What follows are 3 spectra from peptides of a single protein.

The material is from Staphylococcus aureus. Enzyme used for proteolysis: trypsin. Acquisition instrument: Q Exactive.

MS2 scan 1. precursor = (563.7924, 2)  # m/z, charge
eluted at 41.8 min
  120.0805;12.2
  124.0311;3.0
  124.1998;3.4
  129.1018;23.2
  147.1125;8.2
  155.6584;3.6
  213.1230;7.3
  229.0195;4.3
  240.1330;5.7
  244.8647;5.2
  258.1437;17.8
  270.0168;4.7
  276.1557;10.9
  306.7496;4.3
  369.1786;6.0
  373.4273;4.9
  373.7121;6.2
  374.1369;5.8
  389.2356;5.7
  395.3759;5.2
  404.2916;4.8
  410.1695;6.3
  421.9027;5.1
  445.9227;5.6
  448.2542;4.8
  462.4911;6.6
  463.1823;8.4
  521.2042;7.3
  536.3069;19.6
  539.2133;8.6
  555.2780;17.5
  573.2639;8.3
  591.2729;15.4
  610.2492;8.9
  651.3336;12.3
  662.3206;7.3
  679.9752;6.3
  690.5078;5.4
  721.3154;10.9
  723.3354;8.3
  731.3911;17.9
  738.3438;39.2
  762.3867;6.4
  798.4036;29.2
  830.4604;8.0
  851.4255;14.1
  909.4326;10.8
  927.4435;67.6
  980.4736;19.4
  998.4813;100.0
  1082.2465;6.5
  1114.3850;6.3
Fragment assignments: y(1)+ +K = 147.1125 | y(2)+ +E = 276.1557 | y(3)+ +I = 389.2356 | y(4)+ +F = 536.3069 | y(5)+ +D = 651.3336 | y(6)+ +F = 798.4036 | y(7)+ +E = 927.4435 | y(8)+ +A = 998.4813 | b(5)+ = 591.2729 | b(6)+ +F = 738.3438 | b(7)+ +I = 851.4255 | b(8)+ +E = 980.4736 | y(1)-H2O+ = 129.1018 | y(2)-H2O+ = 258.1437 | y(7)-H2O+ = 909.4326 | b(5)-H2O+ = 573.2639 | b(6)-NH3+ = 721.3154 | prec-NH3++ = 555.2780 | internal-FDF = 410.1695 | internal-AEFD = 463.1823 | internal-EFDF = 539.2133 | imm(F) = 120.0805
Peptide: KAEFDFIEK
ID confidence: 99%

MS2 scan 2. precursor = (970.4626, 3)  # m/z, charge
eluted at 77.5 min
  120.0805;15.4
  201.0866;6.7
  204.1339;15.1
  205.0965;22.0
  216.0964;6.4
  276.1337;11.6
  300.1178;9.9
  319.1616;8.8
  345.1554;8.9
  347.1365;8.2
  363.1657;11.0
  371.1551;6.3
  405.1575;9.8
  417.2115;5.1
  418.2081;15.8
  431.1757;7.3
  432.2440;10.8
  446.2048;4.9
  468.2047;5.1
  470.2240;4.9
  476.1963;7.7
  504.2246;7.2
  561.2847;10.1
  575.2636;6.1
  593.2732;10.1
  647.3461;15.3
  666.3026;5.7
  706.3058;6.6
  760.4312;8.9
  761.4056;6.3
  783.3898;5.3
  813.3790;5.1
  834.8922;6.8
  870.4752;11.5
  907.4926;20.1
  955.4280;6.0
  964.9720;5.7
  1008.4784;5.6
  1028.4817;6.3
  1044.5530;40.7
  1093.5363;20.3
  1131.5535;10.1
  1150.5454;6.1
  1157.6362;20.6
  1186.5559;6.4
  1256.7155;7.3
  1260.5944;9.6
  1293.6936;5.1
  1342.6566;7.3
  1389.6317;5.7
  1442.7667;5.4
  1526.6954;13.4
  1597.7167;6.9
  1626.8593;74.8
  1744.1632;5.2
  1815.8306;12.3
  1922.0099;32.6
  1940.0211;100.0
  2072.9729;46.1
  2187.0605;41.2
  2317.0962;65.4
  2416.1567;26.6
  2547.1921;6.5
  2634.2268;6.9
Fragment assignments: y(2)+ +GK = 204.1339 | y(3)+ +D = 319.1616 | y(4)+ +L = 432.2440 | y(5)+ +E = 561.2847 | y(7)+ +TV = 761.4056 | y(11)+ = 1131.5535 | y(12)+ +E = 1260.5944 | y(13)+ +E = 1389.6317 | y(14)+ +H = 1526.6954 | y(15)+ +A = 1597.7167 | y(16)++ +A = 834.8922 | y(17)+ +F = 1815.8306 | y(18)++ +L = 964.9720 | y(19)++ +S = 1008.4784 | y(20)+ +G = 2072.9729 | y(21)++ +I = 1093.5363 | y(22)+ +M = 2317.0962 | y(23)+ +V = 2416.1567 | y(24)+ +M = 2547.1921 | y(25)+ +S = 2634.2268 | b(2)+ +FG = 205.0965 | b(3)+ +A = 276.1337 | b(4)+ +S = 363.1657 | b(6)+ +MV = 593.2732 | y(20)-NH3++ = 1028.4817 | y(22)-NH3++ = 1150.5454 | b(4)-H2O+ = 345.1554 | b(5)-H2O+ = 476.1963 | b(6)-H2O+ = 575.2636 | b(7)-H2O+ = 706.3058 | internal-GAS = 216.0964 | internal-GASM = 347.1365 | internal-ESPG = 371.1551 | imm(F) = 120.0805
Peptide: FGASMVMIGSLFAAHEESPGETVELDGK
ID confidence: 99%

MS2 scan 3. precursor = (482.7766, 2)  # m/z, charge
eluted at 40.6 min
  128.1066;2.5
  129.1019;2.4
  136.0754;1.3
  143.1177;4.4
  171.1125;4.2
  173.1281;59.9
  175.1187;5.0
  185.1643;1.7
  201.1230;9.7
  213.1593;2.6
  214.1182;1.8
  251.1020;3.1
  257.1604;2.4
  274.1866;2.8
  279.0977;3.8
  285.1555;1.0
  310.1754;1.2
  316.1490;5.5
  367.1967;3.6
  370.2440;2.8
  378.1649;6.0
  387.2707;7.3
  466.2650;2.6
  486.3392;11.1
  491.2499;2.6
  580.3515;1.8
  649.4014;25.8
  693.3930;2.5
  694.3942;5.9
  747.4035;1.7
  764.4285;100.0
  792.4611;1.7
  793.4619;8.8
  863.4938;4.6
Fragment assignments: y(1)+ +R = 175.1187 | y(2)+ +V = 274.1866 | y(3)+ +I = 387.2707 | y(4)+ +V = 486.3392 | y(5)+ +Y = 649.4014 | y(6)+ +D = 764.4285 | y(7)+ +V = 863.4938 | b(2)+ +TV = 201.1230 | b(3)+ +D = 316.1490 | y(2)-NH3+ = 257.1604 | y(3)-NH3+ = 370.2440 | y(6)-NH3+ = 747.4035 | a(2)+ = 173.1281 | internal-VI-CO = 185.1643 | internal-VI = 213.1593 | internal-DY-CO = 251.1020 | internal-DY = 279.0977 | internal-VDY = 378.1649 | internal-DYVI = 491.2499 | imm(Y) = 136.0754
Peptide: TVDYVIVR
ID confidence: 99%
Probable co-eluting peptide: VAVNIVGYK (2+), giving b(2)+ = 171.1125 | y(2)+ = 310.1754 | y(3)+ = 367.1967 | y(4)+ = 466.2650 | y(6)+ = 693.3930 | y(7)+ = 792.4611

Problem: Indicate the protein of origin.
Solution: GMP reductase (guaC, P60562).

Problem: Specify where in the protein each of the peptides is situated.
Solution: KAEFDFIEK (95-103), FGASMVMIGSLFAAHEESPGETVELDGK (221-248), TVDYVIVR (309-316).

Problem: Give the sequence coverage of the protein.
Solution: A total of 45 of 325 residues (14%).